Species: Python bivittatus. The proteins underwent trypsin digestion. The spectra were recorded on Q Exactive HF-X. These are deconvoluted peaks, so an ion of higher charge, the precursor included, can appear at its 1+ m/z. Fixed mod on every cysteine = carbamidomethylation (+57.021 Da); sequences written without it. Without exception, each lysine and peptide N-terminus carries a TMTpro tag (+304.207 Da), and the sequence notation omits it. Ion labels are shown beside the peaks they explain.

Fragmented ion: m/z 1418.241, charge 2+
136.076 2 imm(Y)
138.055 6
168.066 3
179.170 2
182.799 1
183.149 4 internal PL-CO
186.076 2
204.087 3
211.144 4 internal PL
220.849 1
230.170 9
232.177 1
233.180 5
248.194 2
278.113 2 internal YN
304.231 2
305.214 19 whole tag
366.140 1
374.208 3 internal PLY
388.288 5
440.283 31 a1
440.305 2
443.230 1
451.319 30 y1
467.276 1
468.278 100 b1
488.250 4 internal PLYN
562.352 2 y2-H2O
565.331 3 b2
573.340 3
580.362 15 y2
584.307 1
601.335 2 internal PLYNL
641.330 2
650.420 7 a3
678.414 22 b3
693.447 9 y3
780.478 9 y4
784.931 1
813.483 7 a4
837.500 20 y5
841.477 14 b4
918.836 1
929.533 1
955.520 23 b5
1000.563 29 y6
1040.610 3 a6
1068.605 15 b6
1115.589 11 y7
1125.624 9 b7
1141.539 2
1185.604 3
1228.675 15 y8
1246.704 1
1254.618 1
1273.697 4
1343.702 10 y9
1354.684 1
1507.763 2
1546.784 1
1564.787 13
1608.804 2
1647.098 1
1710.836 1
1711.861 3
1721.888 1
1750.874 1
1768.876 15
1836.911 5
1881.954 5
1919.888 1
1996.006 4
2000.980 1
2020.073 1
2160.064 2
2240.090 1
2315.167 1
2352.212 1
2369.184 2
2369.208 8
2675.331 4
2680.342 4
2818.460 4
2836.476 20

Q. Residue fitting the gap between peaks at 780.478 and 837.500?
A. Between the peaks lies a gap of 57.022, matching glycine (G), for which the residue mass is 57.021.

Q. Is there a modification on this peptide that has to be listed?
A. None.

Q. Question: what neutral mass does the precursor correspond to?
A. The expression (m/z − 1.00728) × 2 evaluates to 2834.467 Da.

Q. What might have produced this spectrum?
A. YPLYNLGFGYDLDYGSLEK
Confidence: 99%